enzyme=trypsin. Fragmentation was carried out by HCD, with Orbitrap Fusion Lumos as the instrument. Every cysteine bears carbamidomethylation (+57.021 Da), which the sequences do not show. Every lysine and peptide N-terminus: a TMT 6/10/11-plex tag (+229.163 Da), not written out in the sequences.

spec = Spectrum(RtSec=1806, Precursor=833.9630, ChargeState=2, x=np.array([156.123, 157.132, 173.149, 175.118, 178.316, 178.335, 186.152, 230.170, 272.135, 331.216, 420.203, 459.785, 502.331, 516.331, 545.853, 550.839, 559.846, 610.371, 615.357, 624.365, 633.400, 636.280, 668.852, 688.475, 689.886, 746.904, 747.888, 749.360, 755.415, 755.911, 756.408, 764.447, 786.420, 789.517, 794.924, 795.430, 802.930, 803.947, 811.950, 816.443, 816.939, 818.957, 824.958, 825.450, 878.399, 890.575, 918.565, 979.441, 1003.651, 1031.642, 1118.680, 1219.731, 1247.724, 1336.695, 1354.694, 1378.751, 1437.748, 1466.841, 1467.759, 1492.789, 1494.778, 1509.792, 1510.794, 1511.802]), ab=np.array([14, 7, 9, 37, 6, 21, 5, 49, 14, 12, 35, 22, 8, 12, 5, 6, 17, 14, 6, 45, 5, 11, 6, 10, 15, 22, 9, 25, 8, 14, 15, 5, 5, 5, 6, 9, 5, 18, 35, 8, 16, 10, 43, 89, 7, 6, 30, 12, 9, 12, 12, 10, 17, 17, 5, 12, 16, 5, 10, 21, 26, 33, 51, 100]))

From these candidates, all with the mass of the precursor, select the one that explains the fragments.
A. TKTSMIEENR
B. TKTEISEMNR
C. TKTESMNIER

Which one? B, TKTEISEMNR. b and y ions matched: 12 for A, 22 for B and 12 for C.

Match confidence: 99%
Annotated peaks: 175.118 (y1+), 230.170 (tag ion), 272.135 (y2-NH3+), 331.216 (b1+), 420.203 (y3+), 516.331 (b5++), 550.839 (b6-H2O++), 559.846 (b6++), 615.357 (b7-H2O++), 624.365 (b7++), 636.280 (y5+), 668.852 (y9++), 688.475 (b2+), 689.886 (b8++), 746.904 (b9++), 749.360 (y6+), 789.517 (b3+), 824.958 (parent-H2O++), 825.450 (parent-NH3++), 878.399 (y7+), 918.565 (b4+), 979.441 (y8+), 1003.651 (a5+), 1031.642 (b5+), 1118.680 (b6+), 1219.731 (a7+), 1247.724 (b7+), 1336.695 (y9+), 1378.751 (b8+), 1492.789 (b9+)